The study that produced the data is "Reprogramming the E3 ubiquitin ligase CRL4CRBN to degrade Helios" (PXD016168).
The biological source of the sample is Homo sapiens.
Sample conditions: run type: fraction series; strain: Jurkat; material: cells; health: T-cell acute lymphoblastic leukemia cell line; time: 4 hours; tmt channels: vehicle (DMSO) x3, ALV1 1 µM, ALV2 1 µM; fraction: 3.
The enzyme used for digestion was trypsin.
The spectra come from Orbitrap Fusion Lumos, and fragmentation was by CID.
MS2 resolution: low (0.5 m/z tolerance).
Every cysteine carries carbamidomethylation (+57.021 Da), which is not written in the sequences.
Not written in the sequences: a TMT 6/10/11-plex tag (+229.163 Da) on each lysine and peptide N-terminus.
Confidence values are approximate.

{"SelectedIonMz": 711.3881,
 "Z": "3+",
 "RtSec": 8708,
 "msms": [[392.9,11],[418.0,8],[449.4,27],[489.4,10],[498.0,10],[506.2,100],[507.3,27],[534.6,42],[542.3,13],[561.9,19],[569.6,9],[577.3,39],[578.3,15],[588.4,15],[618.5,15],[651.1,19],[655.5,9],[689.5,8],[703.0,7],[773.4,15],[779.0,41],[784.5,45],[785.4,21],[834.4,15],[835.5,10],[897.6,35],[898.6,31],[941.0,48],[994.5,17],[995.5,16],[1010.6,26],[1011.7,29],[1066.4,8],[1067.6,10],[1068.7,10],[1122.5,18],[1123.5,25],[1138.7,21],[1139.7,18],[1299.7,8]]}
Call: QALLELLGACQEAPRPH
Reliability: confident
Close rivals: none
Mods: only the fixed ones | Elemental formula: C90[13C]4H155N26[15N]O27S | Monoisotopic mass: 2131.1411 Da | Explained intensity: 65% | Cleavages seen: 10 of 16 | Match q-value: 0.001 | Measured neutral mass: 2131.142 Da
Annotated peaks: {"392.9": "b5^2", "449.4": "b6^2", "498.0": "y8^2", "506.2": "y4", "507.3": "y4 13C", "534.6": "b8^2", "542.3": "b3", "561.9": "y10^2", "577.3": "y5", "578.3": "y5 13C", "618.5": "y11^2", "655.5": "b4", "784.5": "b5", "785.4": "b5 13C", "834.4": "y7", "835.5": "y7 13C", "897.6": "b6", "994.5": "y8", "1010.6": "b7", "1067.6": "b8", "1122.5": "y10", "1138.7": "b9", "1139.7": "b9 13C"}